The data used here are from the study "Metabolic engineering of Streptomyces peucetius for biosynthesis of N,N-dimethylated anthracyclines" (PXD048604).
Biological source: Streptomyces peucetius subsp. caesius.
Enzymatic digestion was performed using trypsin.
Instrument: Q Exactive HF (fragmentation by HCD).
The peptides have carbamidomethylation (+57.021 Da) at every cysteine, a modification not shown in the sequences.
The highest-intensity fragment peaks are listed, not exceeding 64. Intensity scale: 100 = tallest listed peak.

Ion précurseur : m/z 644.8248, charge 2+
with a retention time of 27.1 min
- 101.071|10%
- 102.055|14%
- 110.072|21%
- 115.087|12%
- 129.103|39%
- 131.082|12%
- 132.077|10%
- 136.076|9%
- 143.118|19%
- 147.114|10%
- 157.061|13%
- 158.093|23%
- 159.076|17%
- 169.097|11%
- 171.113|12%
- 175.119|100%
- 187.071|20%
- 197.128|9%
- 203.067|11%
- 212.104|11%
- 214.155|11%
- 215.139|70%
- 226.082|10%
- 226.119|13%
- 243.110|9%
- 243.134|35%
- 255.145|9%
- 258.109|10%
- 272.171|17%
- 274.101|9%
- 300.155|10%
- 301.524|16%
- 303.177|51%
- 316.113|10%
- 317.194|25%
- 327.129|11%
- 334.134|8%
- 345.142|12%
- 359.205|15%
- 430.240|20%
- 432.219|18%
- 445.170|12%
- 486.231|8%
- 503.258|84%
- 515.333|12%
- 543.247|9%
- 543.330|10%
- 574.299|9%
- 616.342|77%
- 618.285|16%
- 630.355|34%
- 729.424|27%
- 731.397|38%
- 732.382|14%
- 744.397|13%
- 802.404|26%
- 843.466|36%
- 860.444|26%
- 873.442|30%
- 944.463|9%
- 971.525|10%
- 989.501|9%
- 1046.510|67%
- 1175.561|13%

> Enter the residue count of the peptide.
Residues: 12.

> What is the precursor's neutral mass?
M = (m/z − 1.00728) × 2 = 1287.635 Da.

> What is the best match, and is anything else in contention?
IEGEETSLASPR
Certainty: 99%

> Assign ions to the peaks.
y1 175.119, a2 215.139, y10 1046.510, y7 731.397, b2 243.134, y6 630.355, y8 860.444, y1-NH3 158.093, y4 430.240, y2 272.171, y3 359.205, immonium E 102.055, y11 1175.561, b3 300.155, int(EGE) 316.113, y5 543.330, y2-NH3 255.145, y9 989.501

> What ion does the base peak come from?
m/z 175.119 is due to y1, that is, the last residue (R), charge 1+.

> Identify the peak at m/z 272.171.
m/z 272.171 is y2: the last 2 residues (PR), charge 1+.

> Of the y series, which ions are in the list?
y1, y2, y3, y4, y5, y6, y7, y8, y9, y10 and y11.